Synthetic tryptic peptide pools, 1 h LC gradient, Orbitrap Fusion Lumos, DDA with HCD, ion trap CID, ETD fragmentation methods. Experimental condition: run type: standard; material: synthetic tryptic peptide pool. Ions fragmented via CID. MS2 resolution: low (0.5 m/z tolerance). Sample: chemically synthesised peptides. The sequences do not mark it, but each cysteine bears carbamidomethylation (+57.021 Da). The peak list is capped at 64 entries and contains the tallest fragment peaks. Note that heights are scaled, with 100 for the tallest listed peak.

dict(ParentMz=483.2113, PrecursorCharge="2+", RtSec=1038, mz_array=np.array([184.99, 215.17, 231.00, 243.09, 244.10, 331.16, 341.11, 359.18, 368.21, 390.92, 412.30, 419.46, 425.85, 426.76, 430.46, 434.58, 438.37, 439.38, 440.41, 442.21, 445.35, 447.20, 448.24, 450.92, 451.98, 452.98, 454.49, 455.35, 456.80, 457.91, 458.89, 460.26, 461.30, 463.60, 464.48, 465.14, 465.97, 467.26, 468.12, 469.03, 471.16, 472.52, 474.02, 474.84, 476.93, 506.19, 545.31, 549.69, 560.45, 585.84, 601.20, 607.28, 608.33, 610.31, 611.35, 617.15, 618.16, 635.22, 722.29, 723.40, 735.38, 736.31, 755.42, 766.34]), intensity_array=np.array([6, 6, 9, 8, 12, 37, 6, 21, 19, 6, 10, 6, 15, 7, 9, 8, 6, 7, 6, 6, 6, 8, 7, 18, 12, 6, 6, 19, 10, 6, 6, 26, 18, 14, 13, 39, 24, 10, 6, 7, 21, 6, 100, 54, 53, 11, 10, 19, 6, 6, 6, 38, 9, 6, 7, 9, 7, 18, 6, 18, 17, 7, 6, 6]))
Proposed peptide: DDQFESPK, probability 90%
Mods: none
Calculated monoisotopic mass: 964.4138 Da
Mass error: -5.9 ppm
Share of listed intensity explained: 40%
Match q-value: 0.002
Peptide ends: one end was not made by the enzyme
Fragment ions:
  231.00 b2
  244.10 y2
  331.16 y3 or a3
  341.11 b3-H2O
  359.18 b3
  368.21 y6 2+
  425.85 y7 2+
  442.21 y4-H2O
  460.26 y4
  474.02 p-H2O 2+
  506.19 b4
  607.28 y5
  608.33 y5 13C
  617.15 b5-H2O
  635.22 b5
  722.29 b6
  735.38 y6
  736.31 y6 13C